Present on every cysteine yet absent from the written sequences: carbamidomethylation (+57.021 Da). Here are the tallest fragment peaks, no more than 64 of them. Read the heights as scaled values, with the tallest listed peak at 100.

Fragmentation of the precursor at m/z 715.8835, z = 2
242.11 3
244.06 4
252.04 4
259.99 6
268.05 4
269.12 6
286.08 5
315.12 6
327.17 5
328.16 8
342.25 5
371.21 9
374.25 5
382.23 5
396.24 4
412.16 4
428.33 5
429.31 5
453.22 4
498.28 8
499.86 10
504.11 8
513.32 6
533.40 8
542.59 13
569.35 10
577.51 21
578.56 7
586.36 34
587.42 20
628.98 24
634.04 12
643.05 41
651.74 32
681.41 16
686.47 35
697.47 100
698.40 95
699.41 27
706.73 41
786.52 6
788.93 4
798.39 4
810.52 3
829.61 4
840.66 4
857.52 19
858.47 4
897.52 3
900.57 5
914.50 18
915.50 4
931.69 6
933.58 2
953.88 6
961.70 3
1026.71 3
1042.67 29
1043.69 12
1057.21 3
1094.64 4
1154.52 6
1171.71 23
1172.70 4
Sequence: TLRENNEGKEIK - 99%
Chemical formula: C59H103N19O22; Error: -0.0 ppm; Share of listed intensity explained: 38%; Species: Staphylococcus aureus; Observed mass: 1429.752 Da
Fragment matches:
242.11 3 ?
244.06 4 ?
252.04 4 ?
259.99 6 ?
268.05 4 ?
269.12 6 ?
286.08 5 ?
315.12 6 ?
327.17 5 ?
328.16 8 ?
342.25 5 ?
371.21 9 b3 or y3-18
374.25 5 ?
382.23 5 ?
396.24 4 ?
412.16 4 ?
428.33 5 ?
429.31 5 ?
453.22 4 ?
498.28 8 ?
499.86 10 ?
504.11 8 ?
513.32 6 ?
533.40 8 ?
542.59 13 ?
569.35 10 ?
577.51 21 b10-18^2+
578.56 7 ?
586.36 34 b10^2+ or a5
587.42 20 ?
628.98 24 ?
634.04 12 b11-18^2+
643.05 41 b11^2+
651.74 32 ?
681.41 16 ?
686.47 35 y6-17
697.47 100 ?
698.40 95 ?
699.41 27 ?
706.73 41 precursor-18^2+
786.52 6 ?
788.93 4 ?
798.39 4 ?
810.52 3 ?
829.61 4 ?
840.66 4 ?
857.52 19 b7
858.47 4 b7 isotope
897.52 3 b8-17
900.57 5 ?
914.50 18 b8
915.50 4 b8 isotope
931.69 6 y8
933.58 2 ?
953.88 6 ?
961.70 3 ?
1026.71 3 ?
1042.67 29 b9
1043.69 12 b9 isotope
1057.21 3 ?
1094.64 4 ?
1154.52 6 b10-17
1171.71 23 b10
1172.70 4 b10 isotope

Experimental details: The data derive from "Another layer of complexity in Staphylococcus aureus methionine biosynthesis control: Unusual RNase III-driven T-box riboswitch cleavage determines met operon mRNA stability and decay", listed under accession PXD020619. Sample from Staphylococcus aureus subsp. aureus str. Newman. Recorded for this sample: strain: Newman; material: cells; medium: chemically defined medium without methionine; treatment: methionine addition after methionine deprivation; dose: 10 mM methionine. Protein cleavage by trypsin. Fragment masses are of low resolution, good to about 0.5 m/z.